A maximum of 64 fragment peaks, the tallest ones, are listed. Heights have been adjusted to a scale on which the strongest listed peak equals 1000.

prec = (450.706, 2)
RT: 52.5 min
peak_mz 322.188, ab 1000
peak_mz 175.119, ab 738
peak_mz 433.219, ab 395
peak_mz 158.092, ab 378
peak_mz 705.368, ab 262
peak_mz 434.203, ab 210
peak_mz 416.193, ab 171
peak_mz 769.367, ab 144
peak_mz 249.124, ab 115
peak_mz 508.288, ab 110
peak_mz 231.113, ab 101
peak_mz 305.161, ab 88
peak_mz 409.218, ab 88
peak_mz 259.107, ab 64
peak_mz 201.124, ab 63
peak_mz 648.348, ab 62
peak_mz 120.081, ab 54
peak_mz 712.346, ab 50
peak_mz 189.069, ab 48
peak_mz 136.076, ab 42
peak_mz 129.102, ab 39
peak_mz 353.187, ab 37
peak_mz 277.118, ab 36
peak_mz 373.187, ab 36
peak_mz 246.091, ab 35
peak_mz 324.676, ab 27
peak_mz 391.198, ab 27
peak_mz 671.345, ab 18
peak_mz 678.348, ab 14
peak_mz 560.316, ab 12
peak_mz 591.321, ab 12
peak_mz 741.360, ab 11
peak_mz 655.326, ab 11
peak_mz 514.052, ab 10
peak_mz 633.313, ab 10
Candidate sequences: {"MGGM[Oxidation]VSFR": "99%"}
Mods: oxidation on M4
Calculated mass: 899.3993 Da
Intensity explained: 68%
Bond coverage: 7 of 7
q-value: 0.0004
Organism: Homo sapiens
Precursor neutral mass: 899.397 Da
Labelled peaks:
m/z 175.119: y1
m/z 322.188: y2
m/z 409.218: y3
m/z 508.288: y4
m/z 655.326: y5
m/z 712.346: y6
m/z 769.367: y7
m/z 189.069: b2
m/z 246.091: b3
m/z 158.092: y1-NH3
m/z 305.161: y2-NH3
m/z 591.321: y5-CH4SO
m/z 648.348: y6-CH4SO
m/z 705.368: y7-CH4SO
m/z 120.081: imm(F)

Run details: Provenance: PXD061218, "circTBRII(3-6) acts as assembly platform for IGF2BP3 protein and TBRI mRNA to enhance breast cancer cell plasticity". Sample: Homo sapiens. Conditions of this sample: strain: MDA-MB-231; material: cell lysate; extract: RNA pull-down with biotinylated antisense probe, on-bead tryptic digest. Digestion was done with trypsin. Mass spectrometer: Orbitrap Exploris 480. Fragmentation method: HCD.